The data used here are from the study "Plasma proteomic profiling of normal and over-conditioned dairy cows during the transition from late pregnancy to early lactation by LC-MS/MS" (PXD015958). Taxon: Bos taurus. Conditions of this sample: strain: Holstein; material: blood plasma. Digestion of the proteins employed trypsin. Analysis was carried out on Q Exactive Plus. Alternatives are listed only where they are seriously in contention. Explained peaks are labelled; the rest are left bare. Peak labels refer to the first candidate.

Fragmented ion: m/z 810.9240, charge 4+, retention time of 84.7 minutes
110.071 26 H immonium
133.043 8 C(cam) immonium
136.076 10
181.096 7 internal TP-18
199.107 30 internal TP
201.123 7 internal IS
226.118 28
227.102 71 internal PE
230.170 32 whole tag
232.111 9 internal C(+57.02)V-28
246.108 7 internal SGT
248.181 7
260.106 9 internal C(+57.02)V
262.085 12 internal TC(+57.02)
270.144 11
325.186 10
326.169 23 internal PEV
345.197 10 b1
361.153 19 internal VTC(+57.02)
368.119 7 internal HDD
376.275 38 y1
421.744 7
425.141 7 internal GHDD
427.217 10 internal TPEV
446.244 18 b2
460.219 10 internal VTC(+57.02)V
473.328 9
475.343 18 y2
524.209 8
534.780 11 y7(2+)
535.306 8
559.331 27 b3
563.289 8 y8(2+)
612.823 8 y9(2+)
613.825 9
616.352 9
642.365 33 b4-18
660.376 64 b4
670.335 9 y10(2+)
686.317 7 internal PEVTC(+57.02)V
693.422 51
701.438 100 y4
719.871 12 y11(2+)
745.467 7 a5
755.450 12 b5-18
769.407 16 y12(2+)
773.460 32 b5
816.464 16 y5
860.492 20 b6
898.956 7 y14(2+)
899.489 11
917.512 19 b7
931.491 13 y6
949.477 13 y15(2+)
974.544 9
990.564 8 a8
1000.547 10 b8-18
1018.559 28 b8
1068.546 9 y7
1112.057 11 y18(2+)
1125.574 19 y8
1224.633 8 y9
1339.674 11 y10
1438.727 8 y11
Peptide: (+229.16)-DTLTISGTPEVTC(+57.02)VVVDVGHDDPEVK(+229.16)
P(correct): 99%
Formula: C134[13C]8H232N32[15N]2O49S
Monoisotopic mass: 3239.6637 Da
Matched intensity: 83%
Backbone bonds with an ion: 21 of 25
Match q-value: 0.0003
Protein match: Ig-like domain-containing protein (A0A3Q1M3L6)
Position in protein: 155-180
Neutral mass: 3239.667 Da